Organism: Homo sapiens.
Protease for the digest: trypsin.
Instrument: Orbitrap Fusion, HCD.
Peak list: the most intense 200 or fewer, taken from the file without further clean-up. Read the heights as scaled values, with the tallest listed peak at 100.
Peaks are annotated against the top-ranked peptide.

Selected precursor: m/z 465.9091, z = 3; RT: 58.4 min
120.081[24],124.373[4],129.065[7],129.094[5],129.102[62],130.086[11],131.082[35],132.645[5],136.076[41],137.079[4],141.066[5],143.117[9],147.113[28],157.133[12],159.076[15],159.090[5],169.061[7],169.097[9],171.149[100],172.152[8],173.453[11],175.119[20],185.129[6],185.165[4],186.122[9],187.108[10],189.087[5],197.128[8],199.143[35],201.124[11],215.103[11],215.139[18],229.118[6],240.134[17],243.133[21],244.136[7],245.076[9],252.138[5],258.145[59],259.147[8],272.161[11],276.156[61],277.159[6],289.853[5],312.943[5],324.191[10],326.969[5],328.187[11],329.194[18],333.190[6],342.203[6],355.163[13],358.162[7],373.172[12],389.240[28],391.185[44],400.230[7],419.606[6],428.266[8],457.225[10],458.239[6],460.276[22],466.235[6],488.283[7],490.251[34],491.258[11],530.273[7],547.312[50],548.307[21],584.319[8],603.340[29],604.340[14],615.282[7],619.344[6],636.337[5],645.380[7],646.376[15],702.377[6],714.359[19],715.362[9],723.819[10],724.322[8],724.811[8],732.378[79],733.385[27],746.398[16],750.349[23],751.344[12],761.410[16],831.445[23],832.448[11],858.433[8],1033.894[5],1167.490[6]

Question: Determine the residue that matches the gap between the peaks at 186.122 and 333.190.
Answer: The spacing of 147.068 matches phenylalanine (F), whose residue mass is 147.068.

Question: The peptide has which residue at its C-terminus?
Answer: Lysine (K).

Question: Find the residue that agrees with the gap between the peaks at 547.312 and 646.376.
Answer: The residue mass of valine (V) is 99.068, which matches the gap of 99.064.

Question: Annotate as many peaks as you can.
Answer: 147.113 = y1, 276.156 = y2, 389.240 = y3, 460.276 = y4, 547.312 = y5, 646.376 = y6, 761.410 = y7, 186.122 = b2, 333.190 = b3, 750.349 = b7, 129.102 = y1-H2O, 130.086 = y1-NH3, 258.145 = y2-H2O, 169.097 = b2-NH3, 530.273 = b5-H2O, 272.161 = int(SAI), 373.172 = int(DVSA), 491.258 = int(KFNT), 120.081 = imm F, 259.147 = y2-H2O iso1, 277.159 = y2 iso1

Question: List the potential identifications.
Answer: GKFNTSDVSAIEK
Confidence: 0.99
Other candidates: nothing close
Further peaks fit a co-eluting peptide: VVEIVDEK, 2+, precursor 465.76. Ions: 199.143 = b2, 328.187 = b3, 391.185 = y3, 490.251 = y4, 603.340 = y5, 732.378 = y6, 831.445 = y7